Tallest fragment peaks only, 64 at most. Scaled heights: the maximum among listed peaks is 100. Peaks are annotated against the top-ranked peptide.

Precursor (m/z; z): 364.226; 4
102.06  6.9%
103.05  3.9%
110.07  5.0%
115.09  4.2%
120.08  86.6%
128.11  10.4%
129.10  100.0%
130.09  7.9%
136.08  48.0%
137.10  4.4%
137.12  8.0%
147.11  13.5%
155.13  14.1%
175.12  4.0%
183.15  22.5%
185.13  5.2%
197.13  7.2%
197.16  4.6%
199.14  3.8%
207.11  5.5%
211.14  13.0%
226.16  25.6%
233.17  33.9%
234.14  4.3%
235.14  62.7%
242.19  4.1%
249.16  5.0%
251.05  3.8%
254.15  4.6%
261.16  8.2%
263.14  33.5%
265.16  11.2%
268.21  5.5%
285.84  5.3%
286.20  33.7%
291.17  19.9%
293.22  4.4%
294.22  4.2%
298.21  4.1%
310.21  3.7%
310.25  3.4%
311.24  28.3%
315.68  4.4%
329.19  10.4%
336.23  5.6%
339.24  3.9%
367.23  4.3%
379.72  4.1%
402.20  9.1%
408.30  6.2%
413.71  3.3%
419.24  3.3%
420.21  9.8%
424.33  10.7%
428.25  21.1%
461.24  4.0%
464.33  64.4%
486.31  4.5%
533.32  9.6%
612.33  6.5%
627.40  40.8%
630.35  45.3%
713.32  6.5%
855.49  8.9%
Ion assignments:
129.10,y1-H2O
120.08,imm(F)
235.14,b4-NH3++
630.35,y6
233.17,a2
428.25,y8++
291.17,y3
147.11,y1
420.21,y4
533.32,y10++
402.20,y4-H2O
855.49,y8
261.16,b2
130.09,y1-NH3
102.06,imm(E)
612.33,y6-H2O
285.84,y8+++
486.31,b4
315.68,y6++
234.14,y2
379.72,y7++
339.24,internal IKP
419.24,y8-H2O++
Proposed peptide: FIKPLPKPIEGSK, 99%
Modifications: none | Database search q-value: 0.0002 | Protein match: U4/U6 small nuclear ribonucleoprotein Prp31 (Prp31, Q9VUM1)

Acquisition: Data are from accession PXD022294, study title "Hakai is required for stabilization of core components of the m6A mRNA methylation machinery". Derived from Drosophila melanogaster. Proteins were proteolysed with trypsin. Measured on Q Exactive Plus (HCD).